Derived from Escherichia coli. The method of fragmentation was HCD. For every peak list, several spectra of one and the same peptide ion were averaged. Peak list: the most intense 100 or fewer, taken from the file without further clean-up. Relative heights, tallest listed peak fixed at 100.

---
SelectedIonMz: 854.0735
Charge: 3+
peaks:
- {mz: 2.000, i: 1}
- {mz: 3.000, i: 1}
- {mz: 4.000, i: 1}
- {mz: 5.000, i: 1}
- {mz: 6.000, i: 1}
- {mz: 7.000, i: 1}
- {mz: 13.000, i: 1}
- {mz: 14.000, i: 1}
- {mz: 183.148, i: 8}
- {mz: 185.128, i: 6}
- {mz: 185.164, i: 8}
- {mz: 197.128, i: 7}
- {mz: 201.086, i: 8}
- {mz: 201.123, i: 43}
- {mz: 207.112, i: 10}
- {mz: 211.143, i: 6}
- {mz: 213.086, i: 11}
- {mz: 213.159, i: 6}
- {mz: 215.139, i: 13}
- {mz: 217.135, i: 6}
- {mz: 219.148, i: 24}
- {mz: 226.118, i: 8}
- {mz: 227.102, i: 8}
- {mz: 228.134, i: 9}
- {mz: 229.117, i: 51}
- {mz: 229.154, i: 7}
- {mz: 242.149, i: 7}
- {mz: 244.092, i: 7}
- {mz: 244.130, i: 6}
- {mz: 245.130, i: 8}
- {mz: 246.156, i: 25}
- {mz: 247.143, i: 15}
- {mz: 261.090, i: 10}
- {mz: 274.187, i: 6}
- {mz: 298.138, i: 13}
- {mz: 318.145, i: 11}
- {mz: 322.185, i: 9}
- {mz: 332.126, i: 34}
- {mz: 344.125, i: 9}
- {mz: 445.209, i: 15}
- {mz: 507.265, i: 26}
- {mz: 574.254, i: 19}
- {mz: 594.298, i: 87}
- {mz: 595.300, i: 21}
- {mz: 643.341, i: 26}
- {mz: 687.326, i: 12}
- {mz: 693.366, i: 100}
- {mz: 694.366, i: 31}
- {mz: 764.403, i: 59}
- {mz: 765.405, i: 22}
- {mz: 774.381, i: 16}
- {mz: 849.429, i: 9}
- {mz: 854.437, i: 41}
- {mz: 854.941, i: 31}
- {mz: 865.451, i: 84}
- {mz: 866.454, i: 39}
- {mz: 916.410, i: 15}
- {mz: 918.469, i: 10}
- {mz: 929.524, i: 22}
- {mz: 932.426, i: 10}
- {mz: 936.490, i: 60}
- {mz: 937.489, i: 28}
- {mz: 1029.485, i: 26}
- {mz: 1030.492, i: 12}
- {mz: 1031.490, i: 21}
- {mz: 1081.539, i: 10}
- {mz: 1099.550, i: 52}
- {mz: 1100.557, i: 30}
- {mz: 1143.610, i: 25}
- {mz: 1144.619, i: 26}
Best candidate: VECLELDNLMETAYATAVSANFR (99%)
PTMs: none | Calculated mass: 2559.1985 Da | Share of listed intensity explained: 68% | Bonds covered: 15 of 22 | Source protein: Succinate dehydrogenase flavoprotein subunit (sdhA, P0AC41) | Protein's organism: Escherichia coli
Ion assignments: y2 +FR 322.185 | y4 +AN 507.265 | y5 +S 594.298 | y6 +V 693.366 | y7 +A 764.403 | y8 +T 865.451 | y9 +A 936.490 | y10 +Y 1099.550 | b2 +VE 229.117 | b3 +C 332.126 | b4 +L 445.209 | b5 +E 574.254 | b6 +L 687.326 | b8 +DN 916.410 | b9 +L 1029.485 | y9-H2O 918.469 | y10-H2O 1081.539 | a2 201.123 | internal LM-CO 217.135 | internal ATA-H2O 226.118 | internal NL 228.134 | internal ATA 244.130 | internal LM 245.130 | internal ME 261.090 | y5 M+1 595.300 | y6 M+1 694.366 | y7 M+1 765.405 | y8 M+1 866.454 | y9 M+1 937.489 | b9 M+1 1030.492 | y10 M+1 1100.557